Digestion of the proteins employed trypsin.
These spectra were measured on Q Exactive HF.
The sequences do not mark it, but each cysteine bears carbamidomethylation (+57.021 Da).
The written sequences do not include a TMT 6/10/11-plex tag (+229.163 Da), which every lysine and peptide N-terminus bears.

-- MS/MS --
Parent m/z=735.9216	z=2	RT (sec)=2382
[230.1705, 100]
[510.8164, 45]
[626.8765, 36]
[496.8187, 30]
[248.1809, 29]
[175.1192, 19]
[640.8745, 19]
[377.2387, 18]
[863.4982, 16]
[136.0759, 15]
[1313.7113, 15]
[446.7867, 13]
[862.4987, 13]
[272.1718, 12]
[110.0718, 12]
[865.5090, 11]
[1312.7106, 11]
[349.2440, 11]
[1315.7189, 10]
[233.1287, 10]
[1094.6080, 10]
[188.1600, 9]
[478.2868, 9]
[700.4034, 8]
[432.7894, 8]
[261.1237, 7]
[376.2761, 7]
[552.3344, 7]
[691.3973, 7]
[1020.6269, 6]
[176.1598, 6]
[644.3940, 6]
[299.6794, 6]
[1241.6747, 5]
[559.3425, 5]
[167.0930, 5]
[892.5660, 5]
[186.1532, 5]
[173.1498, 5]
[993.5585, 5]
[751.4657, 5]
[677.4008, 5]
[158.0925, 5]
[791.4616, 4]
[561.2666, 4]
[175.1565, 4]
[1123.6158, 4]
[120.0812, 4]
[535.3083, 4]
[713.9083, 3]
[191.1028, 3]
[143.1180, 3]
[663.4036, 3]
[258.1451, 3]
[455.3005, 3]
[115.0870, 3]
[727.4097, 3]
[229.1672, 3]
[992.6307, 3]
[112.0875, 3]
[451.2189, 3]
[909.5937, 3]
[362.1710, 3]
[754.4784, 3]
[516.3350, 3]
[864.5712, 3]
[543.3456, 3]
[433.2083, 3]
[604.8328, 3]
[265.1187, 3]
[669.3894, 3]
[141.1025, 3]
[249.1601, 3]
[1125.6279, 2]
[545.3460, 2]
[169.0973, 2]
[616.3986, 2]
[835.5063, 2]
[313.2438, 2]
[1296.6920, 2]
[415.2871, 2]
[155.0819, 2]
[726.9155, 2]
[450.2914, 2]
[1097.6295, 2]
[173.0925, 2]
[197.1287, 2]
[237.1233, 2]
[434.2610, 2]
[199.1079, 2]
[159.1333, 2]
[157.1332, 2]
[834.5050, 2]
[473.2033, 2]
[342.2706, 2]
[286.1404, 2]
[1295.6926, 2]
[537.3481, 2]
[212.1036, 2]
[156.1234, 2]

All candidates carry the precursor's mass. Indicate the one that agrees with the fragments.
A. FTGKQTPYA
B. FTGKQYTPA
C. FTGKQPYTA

C, namely FTGKQPYTA.

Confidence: very high, 99%
Annotated peaks:
mz,ion
120.0812,imm F
136.0759,imm Y
173.0925,y2-H2O+
191.1028,y2+
230.1705,intact tag
349.2440,a1+
362.1710,internal-PYT
377.2387,b1+
433.2083,y4-H2O+
446.7867,b4++
450.2914,a2+
451.2189,y4+
478.2868,b2+
510.8164,b5++
516.3350,internal-TGK
535.3083,b3+
543.3456,internal-GKQ
559.3425,b6++
561.2666,y5-H2O+
640.8745,b7++
644.3940,internal-TGKQ
691.3973,b8++
726.9155,prec-H2O++
727.4097,prec-NH3++
864.5712,a4+
892.5660,b4+
992.6307,a5+
993.5585,y7+
1020.6269,b5+
1094.6080,y8+